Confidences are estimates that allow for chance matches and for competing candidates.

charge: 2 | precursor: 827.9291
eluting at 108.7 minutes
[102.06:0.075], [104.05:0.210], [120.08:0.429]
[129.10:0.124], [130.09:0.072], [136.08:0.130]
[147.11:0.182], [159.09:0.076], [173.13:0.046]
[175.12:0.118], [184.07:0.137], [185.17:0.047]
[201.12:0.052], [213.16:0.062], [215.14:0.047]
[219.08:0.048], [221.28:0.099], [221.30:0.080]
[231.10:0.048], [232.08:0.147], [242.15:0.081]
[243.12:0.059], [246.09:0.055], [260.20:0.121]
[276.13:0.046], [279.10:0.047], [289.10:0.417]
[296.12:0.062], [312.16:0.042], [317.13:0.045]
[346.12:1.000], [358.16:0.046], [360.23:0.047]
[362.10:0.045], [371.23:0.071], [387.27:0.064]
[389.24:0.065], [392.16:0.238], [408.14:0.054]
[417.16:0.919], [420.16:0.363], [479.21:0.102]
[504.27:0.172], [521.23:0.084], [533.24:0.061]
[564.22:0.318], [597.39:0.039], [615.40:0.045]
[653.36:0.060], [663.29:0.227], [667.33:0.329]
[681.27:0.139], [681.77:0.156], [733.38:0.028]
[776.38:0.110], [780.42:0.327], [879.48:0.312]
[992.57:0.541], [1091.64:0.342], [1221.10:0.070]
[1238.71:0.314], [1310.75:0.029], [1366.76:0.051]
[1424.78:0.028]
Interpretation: (carb)-GMGGAFVLVLYDELK, low, 50% / (carb)-GMGGAFVLVLYDEIK, low, 50%
Mass alone cannot separate the I and L versions.
Explained peaks, taking the likeliest candidate: 102.06 [imm. E], 104.05 [imm. M], 120.08 [imm. F], 129.10 [y1-H2O], 130.09 [y1-NH3], 136.08 [imm. Y], 147.11 [y1], 185.17 [int(VL-CO)], 213.16 [int(VL)], 232.08 [b2], 246.09 [int(MGG)], 260.20 [y2], 276.13 [int(GAF)], 279.10 [int(YD)], 289.10 [b3], 317.13 [int(MGGA)], 346.12 [b4], 358.16 [int(DEL)], 360.23 [int(FVL)], 371.23 [y3-H2O], 389.24 [y3], 408.14 [int(YDE)], 417.16 [b5], 504.27 [y4], 521.23 [int(LYDE)], 564.22 [b6], 663.29 [b7], 667.33 [y5], 776.38 [b8], 780.42 [y6], 879.48 [y7], 992.57 [y8], 1091.64 [y9], 1238.71 [y10], 1366.76 [y12]

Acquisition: The sample was sourced from Homo sapiens. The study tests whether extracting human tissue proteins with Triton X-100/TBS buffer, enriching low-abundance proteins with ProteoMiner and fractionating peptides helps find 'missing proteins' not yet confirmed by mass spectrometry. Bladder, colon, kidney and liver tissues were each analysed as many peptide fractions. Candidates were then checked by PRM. Conditions of this sample: material: bladder tissue; method: LC-MS/MS, Q Exactive HF. The protease here was trypsin. Fragmentation used: HCD.